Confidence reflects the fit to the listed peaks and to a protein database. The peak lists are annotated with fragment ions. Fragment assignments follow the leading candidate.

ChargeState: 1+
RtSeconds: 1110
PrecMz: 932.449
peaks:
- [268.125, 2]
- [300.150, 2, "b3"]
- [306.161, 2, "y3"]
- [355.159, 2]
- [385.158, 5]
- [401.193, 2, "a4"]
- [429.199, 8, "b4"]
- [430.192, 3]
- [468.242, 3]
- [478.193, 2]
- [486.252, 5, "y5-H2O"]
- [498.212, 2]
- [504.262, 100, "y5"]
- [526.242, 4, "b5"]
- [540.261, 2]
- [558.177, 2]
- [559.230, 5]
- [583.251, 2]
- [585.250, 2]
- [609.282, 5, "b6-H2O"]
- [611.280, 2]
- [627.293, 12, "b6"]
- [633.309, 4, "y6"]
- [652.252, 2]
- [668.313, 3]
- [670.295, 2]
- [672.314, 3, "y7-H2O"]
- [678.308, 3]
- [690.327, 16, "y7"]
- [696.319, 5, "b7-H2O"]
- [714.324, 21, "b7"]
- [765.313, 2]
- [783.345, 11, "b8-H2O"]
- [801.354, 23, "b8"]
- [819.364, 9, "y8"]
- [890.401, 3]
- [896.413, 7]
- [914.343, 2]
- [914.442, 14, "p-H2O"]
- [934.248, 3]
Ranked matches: {"IEGEPTSSL": 0.99}
Mods: none
Calculated mass: 931.4498 Da
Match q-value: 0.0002
Protein match: Mucin-16 (MUC16, Q8WXI7)

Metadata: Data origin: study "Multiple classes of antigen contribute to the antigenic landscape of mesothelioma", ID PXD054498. Sample from Homo sapiens. Recorded for this sample: material: pleural effusion cells; clinical group: epithelioid malignant pleural mesothelioma; extract: HLA class I peptides (W6/32 immunoprecipitation). Enzyme field: none; sample not digested. Acquisition was done on Bruker Daltonics timsTOF series.